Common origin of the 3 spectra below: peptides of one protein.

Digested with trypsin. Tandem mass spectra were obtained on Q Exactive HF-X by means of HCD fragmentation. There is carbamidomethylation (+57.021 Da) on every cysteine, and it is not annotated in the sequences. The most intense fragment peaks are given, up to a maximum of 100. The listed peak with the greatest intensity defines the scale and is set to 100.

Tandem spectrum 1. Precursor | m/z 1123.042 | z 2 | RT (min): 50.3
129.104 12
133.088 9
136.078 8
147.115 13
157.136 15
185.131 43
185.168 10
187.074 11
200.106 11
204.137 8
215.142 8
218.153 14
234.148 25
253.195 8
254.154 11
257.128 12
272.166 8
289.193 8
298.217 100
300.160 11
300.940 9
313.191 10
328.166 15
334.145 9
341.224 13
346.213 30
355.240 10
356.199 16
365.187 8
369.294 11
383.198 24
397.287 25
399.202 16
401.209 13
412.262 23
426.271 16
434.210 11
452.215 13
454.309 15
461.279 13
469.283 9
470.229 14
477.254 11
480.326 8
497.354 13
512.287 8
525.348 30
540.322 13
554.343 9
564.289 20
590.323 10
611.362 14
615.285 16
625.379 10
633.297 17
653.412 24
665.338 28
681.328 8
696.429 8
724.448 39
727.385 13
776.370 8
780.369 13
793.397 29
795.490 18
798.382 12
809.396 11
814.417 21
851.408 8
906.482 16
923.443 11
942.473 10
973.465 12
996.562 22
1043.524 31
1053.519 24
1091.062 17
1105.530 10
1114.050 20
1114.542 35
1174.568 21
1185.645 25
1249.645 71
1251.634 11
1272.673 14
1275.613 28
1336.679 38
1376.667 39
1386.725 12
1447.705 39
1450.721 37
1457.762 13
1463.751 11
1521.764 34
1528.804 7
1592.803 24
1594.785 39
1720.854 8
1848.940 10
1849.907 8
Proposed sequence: EGITSYFATTMTQSHENISK (high)
Identified fragments: 129.104 = y1-H2O; 136.078 = imm(Y); 147.115 = y1; 187.074 = b2; 234.148 = y2; 272.166 = a3; 300.160 = b3; 334.145 = TTM internal; 383.198 = b4-H2O; 401.209 = b4; 461.279 = y4; 470.229 = b5-H2O; 590.323 = y5; 633.297 = b6-H2O; 727.385 = y6; 780.369 = b7-H2O; 798.382 = b7; 814.417 = y7; 851.408 = b8-H2O; 942.473 = y8; 973.465 = y17^2; 1043.524 = y9; 1174.568 = y10; 1275.613 = y11; 1376.667 = y12; 1447.705 = y13; 1594.785 = y14
Probably mixed in: AILVGAQAANSPVM(ox)IQTSMGAAK (2+), giving 185.131 = b2; 218.153 = y2; 289.193 = y3; 298.217 = b3; 346.213 = y4; 397.287 = b4; 454.309 = b5; 477.254 = y5; 525.348 = b6; 564.289 = y6; 653.412 = b7; 665.338 = y7; 724.448 = b8; 793.397 = y8; 795.490 = b9; 906.482 = y9; 996.562 = b11; 1053.519 = y10; 1249.645 = y12; 1336.679 = y13; 1450.721 = y14; 1521.764 = y15; 1592.803 = y16; 1720.854 = y17

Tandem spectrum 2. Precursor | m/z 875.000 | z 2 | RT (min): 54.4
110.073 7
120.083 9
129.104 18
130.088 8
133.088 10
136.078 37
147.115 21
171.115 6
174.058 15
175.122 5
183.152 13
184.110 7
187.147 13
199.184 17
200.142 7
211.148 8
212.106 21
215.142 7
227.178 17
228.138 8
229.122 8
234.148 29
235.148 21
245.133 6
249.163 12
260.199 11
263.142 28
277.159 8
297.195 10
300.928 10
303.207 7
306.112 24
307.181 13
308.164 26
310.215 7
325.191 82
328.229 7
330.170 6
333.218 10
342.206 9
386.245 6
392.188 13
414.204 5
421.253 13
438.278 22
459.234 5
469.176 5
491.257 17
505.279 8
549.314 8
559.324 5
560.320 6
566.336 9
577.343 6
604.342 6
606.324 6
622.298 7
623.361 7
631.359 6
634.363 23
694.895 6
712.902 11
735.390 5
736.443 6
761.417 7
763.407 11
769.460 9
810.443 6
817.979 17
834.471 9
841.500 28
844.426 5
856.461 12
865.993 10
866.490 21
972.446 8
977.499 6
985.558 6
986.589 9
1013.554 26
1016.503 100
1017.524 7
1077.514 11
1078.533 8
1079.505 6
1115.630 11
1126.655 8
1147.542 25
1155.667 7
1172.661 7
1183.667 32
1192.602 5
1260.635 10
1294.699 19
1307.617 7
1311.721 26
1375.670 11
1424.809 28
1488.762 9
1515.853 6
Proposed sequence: NPIIQGIHLEGPFVSK (high)
Identified fragments: 110.073 = imm(H); 120.083 = imm(F); 129.104 = y1-H2O; 130.088 = y1-NH3; 147.115 = y1; 171.115 = GI internal; 183.152 = PI-CO internal; 184.110 = a2; 199.184 = II-CO internal; 211.148 = PI internal; 212.106 = b2; 227.178 = II internal; 234.148 = y2; 245.133 = PF internal; 297.195 = a3; 307.181 = b3-H2O; 308.164 = b3-NH3; 325.191 = b3; 333.218 = y3; 421.253 = b4-NH3; 438.278 = b4; 549.314 = b5-NH3; 559.324 = y5-H2O; 560.320 = y5-NH3; 566.336 = b5; 577.343 = y5; 623.361 = b6; 634.363 = y6; 712.902 = y13^2; 736.443 = b7; 763.407 = y7; 769.460 = y14^2; 817.979 = y15^2; 865.993 = prec-H2O^2; 866.490 = prec-NH3^2; 986.589 = b9; 1013.554 = y9; 1115.630 = b10; 1172.661 = b11; 1183.667 = y11; 1294.699 = y12-NH3; 1311.721 = y12; 1424.809 = y13; 1515.853 = b14

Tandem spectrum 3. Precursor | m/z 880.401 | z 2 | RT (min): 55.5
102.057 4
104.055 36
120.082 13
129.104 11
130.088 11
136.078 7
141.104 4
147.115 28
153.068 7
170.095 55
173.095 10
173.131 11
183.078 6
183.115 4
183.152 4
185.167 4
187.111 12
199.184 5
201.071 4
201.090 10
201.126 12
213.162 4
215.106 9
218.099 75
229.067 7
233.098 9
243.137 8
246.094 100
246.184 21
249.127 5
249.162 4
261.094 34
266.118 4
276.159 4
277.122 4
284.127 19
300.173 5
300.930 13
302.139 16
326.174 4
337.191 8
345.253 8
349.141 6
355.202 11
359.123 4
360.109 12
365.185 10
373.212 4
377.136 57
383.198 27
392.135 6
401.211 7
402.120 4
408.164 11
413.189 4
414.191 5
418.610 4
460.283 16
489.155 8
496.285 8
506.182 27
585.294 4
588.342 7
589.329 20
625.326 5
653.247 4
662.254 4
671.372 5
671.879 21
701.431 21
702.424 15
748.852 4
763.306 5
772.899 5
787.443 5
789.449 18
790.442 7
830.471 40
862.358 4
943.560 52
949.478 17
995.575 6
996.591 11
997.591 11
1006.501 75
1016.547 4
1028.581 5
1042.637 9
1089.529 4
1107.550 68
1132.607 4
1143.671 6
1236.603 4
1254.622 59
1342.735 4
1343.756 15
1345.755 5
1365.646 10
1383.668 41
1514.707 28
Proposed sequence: NMMEFTGCSIEDVVK (high)
Identified fragments: 102.057 = imm(E); 104.055 = imm(M); 120.082 = imm(F); 129.104 = y1-H2O; 130.088 = y1-NH3; 147.115 = y1; 173.131 = SI-CO internal; 183.115 = SI-H2O internal; 187.111 = DV-CO internal; 201.126 = SI internal; 215.106 = DV internal; 218.099 = a2; 229.067 = b2-NH3; 233.098 = ME-CO internal; 243.137 = IE internal; 246.094 = b2; 246.184 = y2; 249.127 = FT internal; 261.094 = ME internal; 277.122 = EF internal; 345.253 = y3; 349.141 = a3; 359.123 = b3-H2O; 360.109 = b3-NH3; 377.136 = b3; 392.135 = MME internal; 408.164 = MEF internal; 460.283 = y4; 489.155 = b4-NH3; 506.182 = b4; 589.329 = y5; 653.247 = b5; 748.852 = y13-H2O^2; 789.449 = y7; 949.478 = y8; 1006.501 = y9; 1107.550 = y10; 1236.603 = y11-H2O; 1254.622 = y11; 1365.646 = y12-H2O; 1383.668 = y12; 1514.707 = y13

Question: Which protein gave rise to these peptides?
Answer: N-acetylglucosamine-6-phosphate deacetylase (nagA, A0A2R7ZXS8, Carnobacterium divergens).

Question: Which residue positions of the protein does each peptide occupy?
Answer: EGITSYFATTMTQSHENISK (89-108), NPIIQGIHLEGPFVSK (120-135), NMMEFTGCSIEDVVK (317-331).

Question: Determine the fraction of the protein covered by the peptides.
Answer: 51 of the 379 residues, or 13%.